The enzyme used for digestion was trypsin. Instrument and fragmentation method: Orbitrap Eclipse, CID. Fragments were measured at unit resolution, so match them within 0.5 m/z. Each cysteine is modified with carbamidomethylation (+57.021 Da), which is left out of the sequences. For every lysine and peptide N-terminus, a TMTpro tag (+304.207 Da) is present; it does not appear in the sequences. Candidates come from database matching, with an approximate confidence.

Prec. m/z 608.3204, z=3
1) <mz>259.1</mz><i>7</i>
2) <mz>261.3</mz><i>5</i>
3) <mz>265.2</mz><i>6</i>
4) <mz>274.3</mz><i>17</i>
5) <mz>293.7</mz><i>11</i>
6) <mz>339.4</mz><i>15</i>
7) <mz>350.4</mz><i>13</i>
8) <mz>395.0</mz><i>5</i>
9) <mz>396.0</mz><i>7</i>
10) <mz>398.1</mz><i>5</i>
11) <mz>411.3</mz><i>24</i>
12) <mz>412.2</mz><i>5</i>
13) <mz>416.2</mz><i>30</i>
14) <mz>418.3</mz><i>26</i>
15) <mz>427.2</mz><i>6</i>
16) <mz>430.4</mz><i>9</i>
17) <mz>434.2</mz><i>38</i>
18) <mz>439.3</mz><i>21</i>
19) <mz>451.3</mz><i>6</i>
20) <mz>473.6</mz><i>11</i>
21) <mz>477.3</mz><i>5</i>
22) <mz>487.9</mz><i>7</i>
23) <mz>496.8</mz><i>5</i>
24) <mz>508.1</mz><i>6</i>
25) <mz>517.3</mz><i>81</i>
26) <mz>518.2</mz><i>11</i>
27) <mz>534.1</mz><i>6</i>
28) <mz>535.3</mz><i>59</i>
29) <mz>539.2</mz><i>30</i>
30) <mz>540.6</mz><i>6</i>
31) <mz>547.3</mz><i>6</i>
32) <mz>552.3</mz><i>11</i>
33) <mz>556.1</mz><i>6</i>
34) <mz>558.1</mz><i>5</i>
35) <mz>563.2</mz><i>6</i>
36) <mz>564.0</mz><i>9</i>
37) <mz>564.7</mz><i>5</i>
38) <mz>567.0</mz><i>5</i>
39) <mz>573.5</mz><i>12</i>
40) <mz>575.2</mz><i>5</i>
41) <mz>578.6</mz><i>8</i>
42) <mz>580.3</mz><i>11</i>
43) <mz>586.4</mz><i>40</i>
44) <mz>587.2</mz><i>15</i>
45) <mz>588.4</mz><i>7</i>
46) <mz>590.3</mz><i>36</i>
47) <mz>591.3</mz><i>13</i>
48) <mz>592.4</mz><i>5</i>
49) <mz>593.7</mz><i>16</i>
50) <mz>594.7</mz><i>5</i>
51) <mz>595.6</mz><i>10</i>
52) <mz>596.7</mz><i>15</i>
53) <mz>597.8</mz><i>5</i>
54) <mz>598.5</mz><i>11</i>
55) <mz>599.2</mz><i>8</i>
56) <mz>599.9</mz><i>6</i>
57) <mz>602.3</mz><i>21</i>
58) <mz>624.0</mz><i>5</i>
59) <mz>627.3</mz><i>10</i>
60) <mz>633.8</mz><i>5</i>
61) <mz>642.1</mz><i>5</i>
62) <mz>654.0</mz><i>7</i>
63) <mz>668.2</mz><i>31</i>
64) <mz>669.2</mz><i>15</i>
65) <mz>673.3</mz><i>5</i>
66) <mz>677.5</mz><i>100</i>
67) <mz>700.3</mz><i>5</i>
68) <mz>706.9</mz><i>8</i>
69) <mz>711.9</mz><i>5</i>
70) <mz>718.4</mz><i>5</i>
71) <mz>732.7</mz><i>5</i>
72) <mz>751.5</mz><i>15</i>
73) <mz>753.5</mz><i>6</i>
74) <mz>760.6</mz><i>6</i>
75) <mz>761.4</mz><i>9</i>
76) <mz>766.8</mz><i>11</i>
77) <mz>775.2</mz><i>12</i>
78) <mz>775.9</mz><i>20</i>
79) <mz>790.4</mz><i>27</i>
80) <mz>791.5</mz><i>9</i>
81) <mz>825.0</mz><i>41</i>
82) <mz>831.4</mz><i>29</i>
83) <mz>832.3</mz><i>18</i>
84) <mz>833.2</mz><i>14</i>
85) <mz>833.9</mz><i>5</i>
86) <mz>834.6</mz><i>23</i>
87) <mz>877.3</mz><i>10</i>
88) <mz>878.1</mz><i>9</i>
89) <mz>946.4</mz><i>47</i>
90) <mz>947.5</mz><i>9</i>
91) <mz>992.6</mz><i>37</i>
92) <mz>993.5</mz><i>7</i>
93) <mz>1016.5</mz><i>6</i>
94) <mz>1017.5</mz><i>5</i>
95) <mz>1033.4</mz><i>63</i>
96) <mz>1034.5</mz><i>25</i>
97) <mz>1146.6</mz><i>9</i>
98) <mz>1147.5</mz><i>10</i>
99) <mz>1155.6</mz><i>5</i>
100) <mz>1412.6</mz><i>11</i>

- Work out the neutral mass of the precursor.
  The calculation (m/z − 1.00728) × 3 returns 1821.939 Da.

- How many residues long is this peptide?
  Length: 12 residues.

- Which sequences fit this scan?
  1. LVCISDYEQHVR [99%]

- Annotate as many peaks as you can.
  - 274.3: y2+
- 411.3: y3+
- 412.2: y3+ 13C
- 416.2: y6++
- 418.3: b1+
- 473.6: y7++
- 496.8: b6++
- 517.3: b2+ or y8++
- 539.2: y4+
- 602.3: precursor-H2O+++
- 654.0: y10++
- 668.2: y5+
- 669.2: y5+ 13C
- 677.5: b3+
- 706.9: b9++
- 775.9: b10++
- 790.4: b4+
- 791.5: b4+ 13C
- 825.0: b11++
- 831.4: y6+
- 832.3: y6+ 13C
- 877.3: b5+
- 946.4: y7+
- 947.5: y7+ 13C
- 992.6: b6+
- 993.5: b6+ 13C
- 1033.4: y8+
- 1034.5: y8+ 13C
- 1146.6: y9+
- 1155.6: b7+
- 1412.6: b9+

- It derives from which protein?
  2-Hydroxyacid oxidase 1 (Hao1, Q9WU19), residues 5 to 16.

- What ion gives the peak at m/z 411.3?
  The ion y3+ gives the peak at m/z 411.3; it corresponds to the last 3 residues (HVR), charge 1+.

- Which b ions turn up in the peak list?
  b1, b3, b4, b5, b6, b7, b9, b10 and b11.

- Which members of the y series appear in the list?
  y2, y3, y4, y5, y6, y7, y8, y9 and y10.